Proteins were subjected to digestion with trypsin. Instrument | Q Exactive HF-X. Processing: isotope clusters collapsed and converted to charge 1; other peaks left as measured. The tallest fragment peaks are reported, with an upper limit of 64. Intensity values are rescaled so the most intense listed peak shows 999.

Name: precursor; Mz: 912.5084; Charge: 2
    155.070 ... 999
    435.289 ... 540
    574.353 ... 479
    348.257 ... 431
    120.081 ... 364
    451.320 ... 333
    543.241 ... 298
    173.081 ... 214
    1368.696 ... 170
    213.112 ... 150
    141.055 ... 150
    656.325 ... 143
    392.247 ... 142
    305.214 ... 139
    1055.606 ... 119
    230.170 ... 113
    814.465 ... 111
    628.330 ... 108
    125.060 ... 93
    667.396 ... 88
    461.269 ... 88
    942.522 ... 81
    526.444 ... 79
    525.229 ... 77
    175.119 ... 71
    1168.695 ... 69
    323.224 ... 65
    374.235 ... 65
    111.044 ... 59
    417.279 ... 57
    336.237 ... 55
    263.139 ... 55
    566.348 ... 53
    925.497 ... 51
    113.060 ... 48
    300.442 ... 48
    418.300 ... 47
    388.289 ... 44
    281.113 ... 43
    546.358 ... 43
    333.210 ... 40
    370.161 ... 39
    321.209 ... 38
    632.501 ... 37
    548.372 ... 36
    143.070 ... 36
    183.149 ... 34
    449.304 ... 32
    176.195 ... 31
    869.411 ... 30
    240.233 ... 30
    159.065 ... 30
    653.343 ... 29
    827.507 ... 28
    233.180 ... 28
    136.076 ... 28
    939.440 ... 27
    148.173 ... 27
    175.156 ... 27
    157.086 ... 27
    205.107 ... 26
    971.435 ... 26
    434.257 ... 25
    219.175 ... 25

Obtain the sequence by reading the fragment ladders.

The precursor at m/z 912.5084 with charge 2+ has a neutral mass of 1823.002 Da.

Reading from the C-terminal end, the y series starts at water plus a proton (19.018):
y1 451.320: +432.302 = K(+304.21)
y2 566.348: +115.028 = D
y3 667.396: +101.048 = T
y4 814.465: +147.069 = F
y5 942.522: +128.057 = Q
y6 1055.606: +113.084 = L/I
y7 1168.695: +113.089 = L/I
Step from the last y ion to MH+: 655.31 = unidentified residues

The b ladder begins at 1.007 (a proton) and is read from the N-terminus:
b1 392.247: +391.240 = S with the terminal +304.21
b2 543.241: +150.994 = C(+47.98)
b3 656.325: +113.084 = L/I

The match is the peptide [TMTpro]-SC[Trioxidation]LLLQFTDK[TMTpro]. Its calculated mass is 1823.000 Da. The ladders do not distinguish L from I.

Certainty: highly likely, 90%
Matched peaks:
- 451.320: y1
- 566.348: y2
- 667.396: y3
- 814.465: y4
- 942.522: y5
- 1055.606: y6
- 1168.695: y7
- 392.247: b1
- 543.241: b2
- 656.325: b3
- 925.497: y5-NH3
- 525.229: b2-H2O
- 628.330: a3
- 120.081: imm F
- 305.214: whole tag